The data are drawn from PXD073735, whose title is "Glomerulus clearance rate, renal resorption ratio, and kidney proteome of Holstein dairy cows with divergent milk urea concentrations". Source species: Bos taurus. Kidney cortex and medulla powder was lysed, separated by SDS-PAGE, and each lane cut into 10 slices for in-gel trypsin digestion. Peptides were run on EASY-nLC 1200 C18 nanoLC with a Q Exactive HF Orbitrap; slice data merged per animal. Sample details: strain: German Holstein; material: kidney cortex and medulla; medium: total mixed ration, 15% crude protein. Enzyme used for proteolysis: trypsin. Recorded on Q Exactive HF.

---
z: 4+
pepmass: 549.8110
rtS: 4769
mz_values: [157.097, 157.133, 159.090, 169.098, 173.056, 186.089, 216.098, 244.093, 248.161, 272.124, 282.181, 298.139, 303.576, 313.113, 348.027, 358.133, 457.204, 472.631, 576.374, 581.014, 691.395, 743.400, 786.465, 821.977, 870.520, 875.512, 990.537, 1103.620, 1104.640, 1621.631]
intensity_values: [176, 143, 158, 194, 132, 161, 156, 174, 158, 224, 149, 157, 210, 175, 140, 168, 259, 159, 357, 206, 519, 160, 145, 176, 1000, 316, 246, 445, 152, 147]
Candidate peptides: {"VGDANPALQKVLDALDSIKTK": 0.99}
Molecular formula: C96H166N26O32 | Monoisotopic mass: 2195.2161 Da | Error: -0.6 ppm | Bond coverage: 11 of 20 | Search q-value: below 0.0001 | Protein: Carbonic anhydrase 2 (CA2, P00921) | Position in protein: 149-169 | Taxon: Bos taurus | Residues the ladder does not order: V1-G2, A4-N5, L8-V11, A14-L15, S17-K19, T20-K21
Labelled peaks: 157.097 [b2]; 169.098 [int(PA)]; 173.056 [int(GD)]; 186.089 [int(AN)]; 244.093 [int(GDA)]; 248.161 [y2]; 272.124 [b3]; 282.181 [int(PAL)]; 358.133 [int(GDAN)]; 457.204 [b5]; 576.374 [y5]; 691.395 [y6]; 786.465 [y14++]; 821.977 [y15++]; 870.520 [y16++]; 875.512 [y8]; 990.537 [y9]; 1103.620 [y10]